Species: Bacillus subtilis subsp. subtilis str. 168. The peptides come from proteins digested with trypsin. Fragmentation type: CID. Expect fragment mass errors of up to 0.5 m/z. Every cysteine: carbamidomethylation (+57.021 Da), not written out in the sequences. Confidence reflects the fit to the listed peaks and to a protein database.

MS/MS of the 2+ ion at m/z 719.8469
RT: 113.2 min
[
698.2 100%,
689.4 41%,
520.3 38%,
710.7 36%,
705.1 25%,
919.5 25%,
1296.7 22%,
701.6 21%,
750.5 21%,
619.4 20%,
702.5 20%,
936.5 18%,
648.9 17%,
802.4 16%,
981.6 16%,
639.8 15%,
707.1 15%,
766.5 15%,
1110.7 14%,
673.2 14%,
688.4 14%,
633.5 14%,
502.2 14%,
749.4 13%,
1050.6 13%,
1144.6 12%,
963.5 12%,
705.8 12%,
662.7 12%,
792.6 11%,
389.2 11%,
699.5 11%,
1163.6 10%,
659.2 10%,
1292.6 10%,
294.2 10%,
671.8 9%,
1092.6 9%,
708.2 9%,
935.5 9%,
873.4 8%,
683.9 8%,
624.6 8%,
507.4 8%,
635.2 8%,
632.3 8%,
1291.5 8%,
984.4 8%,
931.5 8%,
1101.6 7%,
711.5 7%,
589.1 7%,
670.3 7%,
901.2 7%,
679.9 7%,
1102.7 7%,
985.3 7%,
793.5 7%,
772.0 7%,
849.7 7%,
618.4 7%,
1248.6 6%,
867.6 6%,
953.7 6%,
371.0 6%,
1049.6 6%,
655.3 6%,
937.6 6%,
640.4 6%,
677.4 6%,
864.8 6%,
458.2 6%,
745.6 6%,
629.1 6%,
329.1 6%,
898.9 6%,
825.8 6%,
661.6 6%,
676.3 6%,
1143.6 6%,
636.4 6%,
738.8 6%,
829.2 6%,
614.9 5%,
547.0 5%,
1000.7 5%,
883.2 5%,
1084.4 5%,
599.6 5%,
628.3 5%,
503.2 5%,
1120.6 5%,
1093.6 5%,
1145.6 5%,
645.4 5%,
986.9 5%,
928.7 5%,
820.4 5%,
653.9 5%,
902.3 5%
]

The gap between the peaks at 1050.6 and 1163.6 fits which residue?
Taking the difference yields 113.0, in agreement with leucine or isoleucine (L/I), residue mass 113.1.

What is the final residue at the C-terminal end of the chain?
That is lysine (K).

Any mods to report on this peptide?
Yes, it has carbamylation on the N-terminus.

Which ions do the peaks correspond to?
389.2: y3, 520.3: y4, 619.4: y5, 766.5: y6, 867.6: y7, 981.6: y8, 1110.7: y9, 1296.7: y11, 648.9: y11 2+, 458.2: b4, 820.4: b7, 919.5: b8, 1050.6: b9, 1163.6: b10, 1292.6: b11, 749.4: y6-NH3, 1092.6: y9-H2O, 655.3: b6-H2O, 802.4: b7-H2O, 710.7: precursor-H2O 2+

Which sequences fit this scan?
[Carbamyl]-VGEENTFVMLEK
Match probability: 90%